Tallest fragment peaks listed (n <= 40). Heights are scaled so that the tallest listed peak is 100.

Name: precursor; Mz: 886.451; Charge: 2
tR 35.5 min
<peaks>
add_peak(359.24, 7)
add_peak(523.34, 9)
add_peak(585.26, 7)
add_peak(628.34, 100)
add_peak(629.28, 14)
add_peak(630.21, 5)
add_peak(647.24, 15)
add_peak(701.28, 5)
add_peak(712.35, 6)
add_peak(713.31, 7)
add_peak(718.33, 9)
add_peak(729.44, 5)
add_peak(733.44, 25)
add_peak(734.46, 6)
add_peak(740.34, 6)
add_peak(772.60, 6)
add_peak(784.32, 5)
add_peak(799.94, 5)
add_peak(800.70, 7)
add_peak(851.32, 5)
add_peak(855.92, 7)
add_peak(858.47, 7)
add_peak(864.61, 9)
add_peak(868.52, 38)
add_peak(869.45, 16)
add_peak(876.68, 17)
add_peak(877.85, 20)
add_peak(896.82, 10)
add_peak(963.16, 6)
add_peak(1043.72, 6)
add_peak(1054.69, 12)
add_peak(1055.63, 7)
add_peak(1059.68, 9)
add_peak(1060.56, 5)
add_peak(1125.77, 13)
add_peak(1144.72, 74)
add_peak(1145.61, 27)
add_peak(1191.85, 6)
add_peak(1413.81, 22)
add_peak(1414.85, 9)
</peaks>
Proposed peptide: MARPGDTVLLAPGC[+57.0215]ASR
ID confidence: 0.90
Elemental formula: C73H126N24O23S2
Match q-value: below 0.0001
Protein match: UDP-N-acetylmuramoylalanine--D-glutamate ligase (murD, A0A9X5LUX9)
Position in protein: 452-468
Measured neutral mass: 1770.887 Da
Residues whose order the peaks leave open: M1-R3, P4-D6, V8-L10, P12-R17
Peak annotations:
| m/z | ion |
|---|---|
| 647.24 | y6 |
| 718.33 | y7 |
| 1043.72 | y10 |
| 1144.72 | y11 |
| 1413.81 | y14 |
| 359.24 | b3 |
| 628.34 | b6 |
| 729.44 | b7 |
| 1054.69 | b10 |
| 1125.77 | b11 |
| 712.35 | b7-NH3 |
| 877.85 | parent-H2O^2 |
| 629.28 | b6+i |
| 1055.63 | b10+i |
| 1145.61 | y11+i |
| 1414.85 | y14+i |

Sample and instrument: This sample is of Cutibacterium granulosum DSM 20700 origin. Protease for the digest: trypsin. Acquired on Orbitrap Fusion Lumos with CID. Expect fragment mass errors of up to 0.5 m/z.